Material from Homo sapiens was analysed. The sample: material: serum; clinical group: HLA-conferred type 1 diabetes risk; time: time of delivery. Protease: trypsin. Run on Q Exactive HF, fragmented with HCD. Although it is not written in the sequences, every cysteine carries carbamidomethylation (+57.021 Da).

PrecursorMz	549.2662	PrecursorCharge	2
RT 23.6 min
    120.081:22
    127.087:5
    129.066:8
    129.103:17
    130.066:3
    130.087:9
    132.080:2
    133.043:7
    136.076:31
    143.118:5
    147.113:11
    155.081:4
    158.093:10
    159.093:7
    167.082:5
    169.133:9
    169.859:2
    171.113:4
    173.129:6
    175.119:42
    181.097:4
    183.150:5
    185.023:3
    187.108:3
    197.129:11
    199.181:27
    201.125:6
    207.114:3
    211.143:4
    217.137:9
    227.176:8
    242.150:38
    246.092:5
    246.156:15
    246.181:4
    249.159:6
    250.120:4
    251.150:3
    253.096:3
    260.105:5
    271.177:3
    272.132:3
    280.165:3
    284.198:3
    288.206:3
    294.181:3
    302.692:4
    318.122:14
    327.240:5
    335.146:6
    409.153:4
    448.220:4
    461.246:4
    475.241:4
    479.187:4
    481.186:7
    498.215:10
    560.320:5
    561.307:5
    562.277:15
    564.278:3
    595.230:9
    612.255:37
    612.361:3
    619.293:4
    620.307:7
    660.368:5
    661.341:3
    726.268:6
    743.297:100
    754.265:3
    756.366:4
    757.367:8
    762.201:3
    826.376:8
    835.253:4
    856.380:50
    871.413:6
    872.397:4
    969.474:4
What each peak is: y1 = 175.119, y2 = 335.146, y3 = 498.215, y4 = 612.255, y5 = 743.297, y6 = 856.380, y7 = 969.474, b2 = 129.066, b3 = 242.150, y1-17 = 158.093, y2-17 = 318.122, y3-17 = 481.186, y4-17 = 595.230, y5-17 = 726.268, GL-28 internal = 143.118, GL internal = 171.113, LI-28 internal = 199.181, LI internal = 227.176, MN internal = 246.092, GLI internal = 284.198, MNY internal = 409.153, immonium C(cam) = 133.043, immonium Y = 136.076
Match: AGLIMNYCR
Confidence in the match: 99%
Competing matches: none
Chemical formula: C46H76N14O13S2
Mass error: +1.9 ppm
Bond coverage: 7 of 8
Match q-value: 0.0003
Protein: Apolipoprotein(a) (LPA, P08519)
Species: Homo sapiens
Precursor neutral mass: 1096.518 Da
Order not fixed by the main ion series: A1-G2